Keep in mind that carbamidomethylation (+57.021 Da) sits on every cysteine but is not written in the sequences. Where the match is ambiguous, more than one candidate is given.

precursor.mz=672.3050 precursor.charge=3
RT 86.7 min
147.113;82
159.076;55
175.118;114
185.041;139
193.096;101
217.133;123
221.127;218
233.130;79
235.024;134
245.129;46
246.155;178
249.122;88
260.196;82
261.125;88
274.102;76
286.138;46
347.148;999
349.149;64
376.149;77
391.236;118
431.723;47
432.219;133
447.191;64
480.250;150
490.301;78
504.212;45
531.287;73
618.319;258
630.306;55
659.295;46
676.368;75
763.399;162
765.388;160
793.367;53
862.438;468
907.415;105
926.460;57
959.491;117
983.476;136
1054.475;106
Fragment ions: y1 +K 147.113 | y2 +L 260.196 | y3 +M 391.236 | y4 +V 490.301 | y6 +AD 676.368 | y7 +S 763.399 | y8 +Y 926.460 | y9 +G 983.476 | b2 +M[+15.9949]L 261.125 | b3 +D 376.149 | b4 +A 447.191 | a2 233.130 | int DAS 274.102 | int ADV 286.138
Hits: {"M[+15.9949]LDASSTFYGYSADVMLK": 0.99}
Modified residues: oxidation on M1
Elemental formula: C89H135N19O30S2
Monoisotopic mass: 2013.9064 Da
Intensity explained: 23%
Cleavages seen: 11 of 17

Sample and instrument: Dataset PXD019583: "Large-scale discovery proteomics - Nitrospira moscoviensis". The sample comes from Nitrospira moscoviensis. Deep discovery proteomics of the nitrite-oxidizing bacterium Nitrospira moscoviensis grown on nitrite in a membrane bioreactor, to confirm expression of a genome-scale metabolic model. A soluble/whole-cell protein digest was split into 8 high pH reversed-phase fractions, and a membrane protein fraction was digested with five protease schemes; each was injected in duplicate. Proteolysis: trypsin. Spectra were acquired on Q Exactive.